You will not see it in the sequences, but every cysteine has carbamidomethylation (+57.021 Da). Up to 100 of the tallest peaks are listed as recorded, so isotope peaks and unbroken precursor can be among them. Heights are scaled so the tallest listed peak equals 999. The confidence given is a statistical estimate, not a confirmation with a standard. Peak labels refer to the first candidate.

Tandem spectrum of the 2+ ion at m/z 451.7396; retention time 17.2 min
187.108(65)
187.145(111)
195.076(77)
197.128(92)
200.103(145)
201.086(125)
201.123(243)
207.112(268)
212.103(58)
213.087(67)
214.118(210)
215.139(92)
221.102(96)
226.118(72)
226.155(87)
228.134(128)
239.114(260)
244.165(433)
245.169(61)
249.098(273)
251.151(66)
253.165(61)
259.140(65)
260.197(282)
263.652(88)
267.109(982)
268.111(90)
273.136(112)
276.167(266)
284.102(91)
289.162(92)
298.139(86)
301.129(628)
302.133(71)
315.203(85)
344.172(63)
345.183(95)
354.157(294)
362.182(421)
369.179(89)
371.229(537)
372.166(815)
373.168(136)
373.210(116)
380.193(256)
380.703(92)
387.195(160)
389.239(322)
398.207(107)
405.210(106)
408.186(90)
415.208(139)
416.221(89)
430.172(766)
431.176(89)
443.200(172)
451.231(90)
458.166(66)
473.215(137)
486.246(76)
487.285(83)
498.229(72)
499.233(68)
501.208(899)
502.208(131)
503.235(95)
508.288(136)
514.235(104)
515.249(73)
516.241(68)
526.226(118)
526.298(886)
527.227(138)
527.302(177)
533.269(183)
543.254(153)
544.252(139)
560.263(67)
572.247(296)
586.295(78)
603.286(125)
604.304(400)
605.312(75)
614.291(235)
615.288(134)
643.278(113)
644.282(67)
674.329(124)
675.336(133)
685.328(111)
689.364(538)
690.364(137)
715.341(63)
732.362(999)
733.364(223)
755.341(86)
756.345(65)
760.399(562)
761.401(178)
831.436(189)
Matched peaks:
mz,ion
260.197,y2 +LK
389.239,y3 +E
526.298,y4 +H
263.652,y4(2+)
689.364,y5 +Y
345.183,y5(2+)
760.399,y6 +A
380.703,y6(2+)
831.436,y7 +A
416.221,y7(2+)
214.118,b3 +AAA
514.235,b5 +YH
643.278,b6 +E
371.229,y3-18
508.288,y4-18
486.246,a5
615.288,a6
362.182,HEL-18 internal
372.166,AYH internal
380.193,HEL internal
430.172,YHE internal
443.200,AAYH internal
501.208,AYHE internal
543.254,YHEL internal
373.168,AYH internal+i
431.176,YHE internal+i
502.208,AYHE internal+i
527.302,y4+i
644.282,b6+i
690.364,y5+i
761.401,y6+i
Shortlist:
  AAAYHELK | 0.99
Calculated monoisotopic mass: 901.4658 Da
Share of listed intensity explained: 45%
Bond coverage: 6 of 7
Protein: Uncharacterized protein (LMXM_34_4880, E9B716)
Position in protein: 47-54
Organism: Leishmania mexicana

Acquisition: Sample from Leishmania mexicana MHOM/GT/2001/U1103. Proteolysis: trypsin. The spectra come from Q Exactive, and fragmentation was by HCD.